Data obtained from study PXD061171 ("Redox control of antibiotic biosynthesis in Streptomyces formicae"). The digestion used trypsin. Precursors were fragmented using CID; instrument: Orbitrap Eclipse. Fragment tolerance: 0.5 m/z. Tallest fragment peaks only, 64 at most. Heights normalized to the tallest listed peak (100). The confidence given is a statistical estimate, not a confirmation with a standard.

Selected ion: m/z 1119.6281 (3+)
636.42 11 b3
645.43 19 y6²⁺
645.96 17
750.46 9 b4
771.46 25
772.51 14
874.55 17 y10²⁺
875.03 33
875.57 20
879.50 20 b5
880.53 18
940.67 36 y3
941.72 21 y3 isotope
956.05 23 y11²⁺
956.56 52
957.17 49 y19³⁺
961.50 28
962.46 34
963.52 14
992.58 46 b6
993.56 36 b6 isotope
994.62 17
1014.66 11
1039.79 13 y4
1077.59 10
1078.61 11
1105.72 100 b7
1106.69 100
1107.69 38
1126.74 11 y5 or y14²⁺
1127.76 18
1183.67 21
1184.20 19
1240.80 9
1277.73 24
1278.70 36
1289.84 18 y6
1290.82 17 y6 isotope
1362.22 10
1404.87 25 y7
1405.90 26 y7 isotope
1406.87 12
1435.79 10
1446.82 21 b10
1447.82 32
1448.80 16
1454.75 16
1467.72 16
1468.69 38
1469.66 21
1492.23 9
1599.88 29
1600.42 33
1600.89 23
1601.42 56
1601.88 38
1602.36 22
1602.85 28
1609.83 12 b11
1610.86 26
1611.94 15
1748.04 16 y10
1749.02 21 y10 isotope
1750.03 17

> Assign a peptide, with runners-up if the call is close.
1) (tmtpro)-ALFNELLPEDYPFVDYSVGK(tmtpro)K(tmtpro) - 99%

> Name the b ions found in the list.
b3, b4, b5, b6, b7, b10 and b11.

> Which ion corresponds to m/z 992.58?
At m/z 992.58 the ion is b6, which denotes the first 6 residues (ALFNEL), charge 1+.

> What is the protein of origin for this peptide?
DNA-directed RNA polymerase subunit beta' (rpoC, A0A291QEE4), residues 666 to 686.

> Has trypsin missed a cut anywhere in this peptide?
The enzyme failed to cut after K20, giving a count of 1.